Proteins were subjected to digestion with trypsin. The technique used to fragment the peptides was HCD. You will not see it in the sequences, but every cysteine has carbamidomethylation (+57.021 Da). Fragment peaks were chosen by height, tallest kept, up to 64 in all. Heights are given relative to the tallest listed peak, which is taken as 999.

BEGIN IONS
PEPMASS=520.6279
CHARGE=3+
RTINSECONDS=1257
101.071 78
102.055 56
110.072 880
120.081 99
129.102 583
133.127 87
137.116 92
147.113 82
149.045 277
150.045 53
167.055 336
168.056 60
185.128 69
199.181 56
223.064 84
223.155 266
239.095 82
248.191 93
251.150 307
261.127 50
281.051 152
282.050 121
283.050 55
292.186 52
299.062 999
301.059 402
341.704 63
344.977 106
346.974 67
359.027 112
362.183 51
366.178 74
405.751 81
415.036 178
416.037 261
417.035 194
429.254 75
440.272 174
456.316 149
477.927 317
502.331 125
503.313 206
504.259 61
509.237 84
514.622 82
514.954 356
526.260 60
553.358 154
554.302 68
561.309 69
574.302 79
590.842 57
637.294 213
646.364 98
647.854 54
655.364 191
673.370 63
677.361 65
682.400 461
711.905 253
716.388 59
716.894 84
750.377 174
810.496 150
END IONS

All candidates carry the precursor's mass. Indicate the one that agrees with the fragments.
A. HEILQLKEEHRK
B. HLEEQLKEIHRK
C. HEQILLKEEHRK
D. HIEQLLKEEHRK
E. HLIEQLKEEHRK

Best fit: B
Count the b and y ions that match: 4 for A, 15 for B, 3 for C, 6 for D and 5 for E.

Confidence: 0.99
Ion assignments:
147.113 → y1 +K
440.272 → y3 +HR
553.358 → y4 +I
682.400 → y5 +E
341.704 → y5++
810.496 → y6 +K
405.751 → y6++
590.842 → y9++ +EQL
655.364 → y10++ +E
711.905 → y11++ +L
251.150 → b2 +HL
509.237 → b4 +EE
637.294 → b5 +Q
750.377 → b6 +L
504.259 → b8++ +KE
129.102 → y1-H2O
646.364 → y10-H2O++
362.183 → b3-H2O
223.155 → a2
514.622 → precursor-H2O+++
514.954 → precursor-NH3+++
101.071 → Q immonium
102.055 → E immonium
110.072 → H immonium